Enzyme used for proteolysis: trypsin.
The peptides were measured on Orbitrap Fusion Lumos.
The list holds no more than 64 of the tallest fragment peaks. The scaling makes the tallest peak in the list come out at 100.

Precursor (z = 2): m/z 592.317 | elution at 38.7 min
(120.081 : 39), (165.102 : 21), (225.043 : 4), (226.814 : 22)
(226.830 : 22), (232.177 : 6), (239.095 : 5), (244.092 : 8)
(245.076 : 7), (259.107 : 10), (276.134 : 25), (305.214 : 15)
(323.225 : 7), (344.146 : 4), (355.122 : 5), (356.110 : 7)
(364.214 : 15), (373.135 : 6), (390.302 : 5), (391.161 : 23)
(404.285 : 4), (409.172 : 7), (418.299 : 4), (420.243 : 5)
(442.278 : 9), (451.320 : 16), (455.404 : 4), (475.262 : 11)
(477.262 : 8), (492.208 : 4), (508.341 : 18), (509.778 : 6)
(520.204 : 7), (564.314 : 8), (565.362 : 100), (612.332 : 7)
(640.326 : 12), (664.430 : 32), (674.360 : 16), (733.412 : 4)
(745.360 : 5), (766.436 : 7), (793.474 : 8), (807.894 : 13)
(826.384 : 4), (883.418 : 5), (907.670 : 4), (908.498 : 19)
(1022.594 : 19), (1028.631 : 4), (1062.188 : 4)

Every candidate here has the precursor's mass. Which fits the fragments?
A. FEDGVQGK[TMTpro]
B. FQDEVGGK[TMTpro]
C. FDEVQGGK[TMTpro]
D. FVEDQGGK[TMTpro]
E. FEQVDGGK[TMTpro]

B, peptide FQDEVGGK[TMTpro]. How many b and y ions match? 2 for A, 9 for B, 3 for C, 3 for D and 3 for E.

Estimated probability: 99%
Peaks accounted for: {"565.362": "y3", "120.081": "imm. F", "664.430": "y4", "276.134": "b2", "391.161": "b3", "908.498": "y6", "508.341": "y2", "451.320": "y1", "305.214": "whole tag", "259.107": "b2-NH3", "793.474": "y5", "244.092": "int. QD", "520.204": "b4", "245.076": "int. DE", "509.778": "y7-H2O++", "373.135": "int. QDE", "355.122": "int. QDE-H2O", "344.146": "int. DEV", "492.208": "a4"}